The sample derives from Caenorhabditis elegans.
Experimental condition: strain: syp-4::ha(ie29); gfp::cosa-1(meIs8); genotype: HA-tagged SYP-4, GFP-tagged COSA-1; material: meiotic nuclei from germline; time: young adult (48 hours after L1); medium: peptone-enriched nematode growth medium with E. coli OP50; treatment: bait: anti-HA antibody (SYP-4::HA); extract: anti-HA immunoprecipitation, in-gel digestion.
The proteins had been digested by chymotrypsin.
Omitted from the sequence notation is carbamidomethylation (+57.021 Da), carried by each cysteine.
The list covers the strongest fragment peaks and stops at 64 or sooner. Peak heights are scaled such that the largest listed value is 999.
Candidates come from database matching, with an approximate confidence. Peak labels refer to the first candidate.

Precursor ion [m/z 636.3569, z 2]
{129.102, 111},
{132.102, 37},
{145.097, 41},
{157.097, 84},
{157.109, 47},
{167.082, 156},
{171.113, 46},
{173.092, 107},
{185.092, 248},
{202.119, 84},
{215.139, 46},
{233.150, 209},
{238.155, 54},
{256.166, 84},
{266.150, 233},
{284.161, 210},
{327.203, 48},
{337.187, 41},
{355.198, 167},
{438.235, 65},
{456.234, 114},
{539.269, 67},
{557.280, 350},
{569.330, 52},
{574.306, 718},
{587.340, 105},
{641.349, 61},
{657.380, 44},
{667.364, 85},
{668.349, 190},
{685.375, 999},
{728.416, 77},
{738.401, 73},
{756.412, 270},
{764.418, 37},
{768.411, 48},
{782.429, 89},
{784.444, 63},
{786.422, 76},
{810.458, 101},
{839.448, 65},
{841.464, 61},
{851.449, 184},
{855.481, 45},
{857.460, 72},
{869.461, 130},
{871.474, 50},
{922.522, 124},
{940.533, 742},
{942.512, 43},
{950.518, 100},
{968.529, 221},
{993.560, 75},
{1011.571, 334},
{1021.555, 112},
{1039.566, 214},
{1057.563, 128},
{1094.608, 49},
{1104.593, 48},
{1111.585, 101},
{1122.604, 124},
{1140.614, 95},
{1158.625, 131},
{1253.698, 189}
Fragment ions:
| m/z | ion |
|---|---|
| 685.375 | b6 |
| 940.533 | a9 |
| 557.280 | b5 |
| 1011.571 | a10 |
| 266.150 | int PSV-H2O |
| 968.529 | b9 |
| 1039.566 | b10 |
| 284.161 | int PSV |
| 233.150 | y2 |
| 668.349 | b6-NH3 |
| 851.449 | b8-H2O |
| 355.198 | int PSVA |
| 869.461 | b8 |
| 1122.604 | b11-H2O |
| 456.234 | b4 |
| 1021.555 | b10-H2O |
| 587.340 | y6 |
| 950.518 | b9-H2O |
| 1140.614 | b11 |
| 782.429 | b7 |
| 667.364 | b6-H2O |
| 539.269 | b5-H2O |
| 841.464 | a8 |
| 569.330 | y6-H2O |
| 327.203 | int TKP |
| 215.139 | y2-H2O |
| 657.380 | a6 |
| 132.102 | y1 |
| 764.418 | b7-H2O |
Match: RQGNTKPSVATL - 0.99
Modifications: none
Monoisotopic mass: 1270.6993 Da
Error: -0.1 ppm
Intensity explained: 59%
Source protein: Putative aminopeptidase W07G4.4 (lap-2, Q27245)
Location: 449-460
Species: Caenorhabditis elegans
Measured neutral mass: 1270.699 Da